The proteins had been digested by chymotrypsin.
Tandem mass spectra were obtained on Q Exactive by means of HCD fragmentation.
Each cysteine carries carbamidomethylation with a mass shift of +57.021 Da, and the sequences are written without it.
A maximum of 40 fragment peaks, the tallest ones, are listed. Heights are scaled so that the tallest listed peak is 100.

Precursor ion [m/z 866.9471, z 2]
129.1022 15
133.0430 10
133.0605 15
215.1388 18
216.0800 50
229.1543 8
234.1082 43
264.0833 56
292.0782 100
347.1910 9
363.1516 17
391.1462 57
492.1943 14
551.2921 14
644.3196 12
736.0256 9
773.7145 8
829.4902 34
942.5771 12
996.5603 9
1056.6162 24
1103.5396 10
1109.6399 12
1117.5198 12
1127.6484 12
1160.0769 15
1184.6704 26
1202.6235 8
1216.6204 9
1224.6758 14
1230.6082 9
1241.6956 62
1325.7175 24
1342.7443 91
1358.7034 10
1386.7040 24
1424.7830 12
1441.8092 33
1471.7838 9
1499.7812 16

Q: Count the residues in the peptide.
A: Length: 17 residues.

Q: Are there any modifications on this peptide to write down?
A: No modifications to list.

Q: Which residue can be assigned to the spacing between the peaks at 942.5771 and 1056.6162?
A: The separation is 114.0391, consistent with asparagine (N) at residue mass 114.0429.

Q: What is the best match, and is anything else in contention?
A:
1. CMVTGGANLGRIGVITN, probability 0.99

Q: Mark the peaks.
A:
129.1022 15 ?
133.0430 10 a1
133.0605 15 y1
215.1388 18 internal-IT
216.0800 50 ?
229.1543 8 ?
234.1082 43 y2
264.0833 56 a2
292.0782 100 b2
347.1910 9 y3
363.1516 17 a3
391.1462 57 b3
492.1943 14 b4
551.2921 14 ?
644.3196 12 b13^2
736.0256 9 ?
773.7145 8 ?
829.4902 34 y8
942.5771 12 y9
996.5603 9 ?
1056.6162 24 y10
1103.5396 10 ?
1109.6399 12 y11-H2O
1117.5198 12 b11
1127.6484 12 y11
1160.0769 15 ?
1184.6704 26 y12
1202.6235 8 ?
1216.6204 9 ?
1224.6758 14 y13-NH3
1230.6082 9 b12
1241.6956 62 y13
1325.7175 24 y14-NH3
1342.7443 91 y14
1358.7034 10 a14
1386.7040 24 b14
1424.7830 12 y15-NH3
1441.8092 33 y15
1471.7838 9 a15
1499.7812 16 b15

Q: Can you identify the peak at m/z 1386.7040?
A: It is b14 at m/z 1386.7040: the first 14 residues (CMVTGGANLGRIGV), charge 1+.